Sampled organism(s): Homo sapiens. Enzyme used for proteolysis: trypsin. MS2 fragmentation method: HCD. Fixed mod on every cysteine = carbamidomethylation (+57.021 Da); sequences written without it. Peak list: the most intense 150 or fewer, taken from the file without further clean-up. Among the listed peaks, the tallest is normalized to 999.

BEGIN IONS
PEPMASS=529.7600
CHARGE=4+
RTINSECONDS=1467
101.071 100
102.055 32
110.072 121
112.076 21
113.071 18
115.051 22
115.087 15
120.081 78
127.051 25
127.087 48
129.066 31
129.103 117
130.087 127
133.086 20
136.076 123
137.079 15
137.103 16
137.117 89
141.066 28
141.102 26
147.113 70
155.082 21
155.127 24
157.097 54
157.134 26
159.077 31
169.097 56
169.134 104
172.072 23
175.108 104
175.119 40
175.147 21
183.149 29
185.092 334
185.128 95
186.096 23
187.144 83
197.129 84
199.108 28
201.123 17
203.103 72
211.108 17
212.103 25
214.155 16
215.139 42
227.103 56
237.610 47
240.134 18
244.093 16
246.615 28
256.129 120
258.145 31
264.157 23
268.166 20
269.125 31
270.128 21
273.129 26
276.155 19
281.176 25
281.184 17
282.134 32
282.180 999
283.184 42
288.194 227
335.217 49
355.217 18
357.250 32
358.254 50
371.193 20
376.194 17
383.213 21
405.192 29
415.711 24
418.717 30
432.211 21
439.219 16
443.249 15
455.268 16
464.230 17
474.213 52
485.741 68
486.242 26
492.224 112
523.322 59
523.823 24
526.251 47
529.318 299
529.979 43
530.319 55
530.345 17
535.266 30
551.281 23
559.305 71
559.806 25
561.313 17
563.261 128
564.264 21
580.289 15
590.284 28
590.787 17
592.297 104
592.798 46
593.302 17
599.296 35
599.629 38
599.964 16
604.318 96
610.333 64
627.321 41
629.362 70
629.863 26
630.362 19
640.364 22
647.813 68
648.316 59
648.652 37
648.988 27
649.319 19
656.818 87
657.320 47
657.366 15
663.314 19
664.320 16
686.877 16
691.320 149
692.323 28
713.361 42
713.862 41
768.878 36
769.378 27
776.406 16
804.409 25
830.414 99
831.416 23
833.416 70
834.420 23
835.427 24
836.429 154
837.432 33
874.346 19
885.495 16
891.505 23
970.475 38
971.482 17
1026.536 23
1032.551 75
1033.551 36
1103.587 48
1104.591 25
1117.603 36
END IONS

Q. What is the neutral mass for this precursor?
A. The value is 2115.011 Da, the product of (m/z − 1.00728) and 4.

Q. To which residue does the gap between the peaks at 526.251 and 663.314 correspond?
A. Taking the difference yields 137.063, in agreement with histidine (H), residue mass 137.059.

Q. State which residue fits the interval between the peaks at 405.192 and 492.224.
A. The gap is 87.032, which matches serine (S), residue mass 87.032.

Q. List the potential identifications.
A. RTM[+15.9949]SAQIEGGVHGLHSYEK, probability 99%

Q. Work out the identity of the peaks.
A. 101.071: Q immonium | 102.055: E immonium | 110.072: H immonium | 129.103: y1-H2O | 130.087: y1-NH3 | 136.076: Y immonium | 137.079: Y immonium isotope | 147.113: y1 | 211.108: y3-H2O 2+ | 237.610: b4-H2O 2+ | 244.093: EGG internal | 246.615: b4 2+ | 258.145: y2-H2O | 273.129: b5-H2O 2+ | 276.155: y2 | 282.134: b5 2+ | 371.193: QIE internal | 376.194: y10 3+ | 405.192: b3 | 439.219: y3 | 464.230: a4 | 474.213: b4-H2O | 485.741: y8 2+ | 486.242: y8 2+ isotope | 492.224: b4 | 526.251: y4 | 535.266: a5 | 563.261: b5 | 564.264: b5 isotope | 592.297: y11 2+ | 592.798: y11 2+ isotope | 593.302: y11 2+ 2nd isotope | 627.321: b6-CH4SO | 647.813: y12-H2O 2+ | 648.316: y12-H2O 2+ isotope | 656.818: y12 2+ | 657.320: y12 2+ isotope | 663.314: y5 | 664.320: y5 isotope | 691.320: b6 | 692.323: b6 isotope | 713.361: y13 2+ | 713.862: y13 2+ isotope | 768.878: y14-NH3 2+ | 769.378: y14-NH3 2+ isotope | 776.406: a7 | 804.409: b7 | 833.416: y7 | 834.420: y7 isotope | 835.427: y7 2nd isotope | 970.475: y8 | 971.482: y8 isotope

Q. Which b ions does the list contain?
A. b3, b4, b5, b6 and b7.

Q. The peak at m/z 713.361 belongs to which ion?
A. mz=713.361; ion=y13 2+; description=the last 13 residues (IEGGVHGLHSYEK), charge 2+

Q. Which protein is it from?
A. Inosine-5'-monophosphate dehydrogenase 1 (IMPDH1, P20839), residues 493 to 511.